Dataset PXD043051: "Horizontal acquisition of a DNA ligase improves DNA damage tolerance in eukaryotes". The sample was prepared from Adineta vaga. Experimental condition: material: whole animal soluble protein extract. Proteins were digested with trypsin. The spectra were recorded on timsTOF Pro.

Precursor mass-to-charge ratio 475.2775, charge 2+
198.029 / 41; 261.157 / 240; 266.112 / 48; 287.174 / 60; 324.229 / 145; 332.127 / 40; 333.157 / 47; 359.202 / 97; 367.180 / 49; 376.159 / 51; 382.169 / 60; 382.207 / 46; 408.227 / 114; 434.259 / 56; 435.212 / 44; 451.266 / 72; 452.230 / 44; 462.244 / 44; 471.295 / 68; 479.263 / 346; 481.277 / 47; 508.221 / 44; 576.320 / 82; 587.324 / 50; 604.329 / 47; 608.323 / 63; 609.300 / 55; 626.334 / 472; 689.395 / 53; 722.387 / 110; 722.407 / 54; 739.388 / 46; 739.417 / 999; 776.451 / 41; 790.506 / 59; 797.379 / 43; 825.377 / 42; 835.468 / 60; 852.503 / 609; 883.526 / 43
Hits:
* PILFFANK (99%)
Elemental formula: C48H72N10O10; Neutral mass: 948.540 Da; Specificity: one end was not made by the enzyme; Order not fixed by the main ion series: F5-A6, N7-K8
Labelled peaks: 261.157 is y2 | 324.229 is b3 | 333.157 is internal FAN | 408.227 is internal LFF | 471.295 is b4 | 479.263 is y4 | 609.300 is y5-NH3 | 626.334 is y5 | 722.387 is y6-NH3 | 739.417 is y6 | 835.468 is y7-NH3 | 852.503 is y7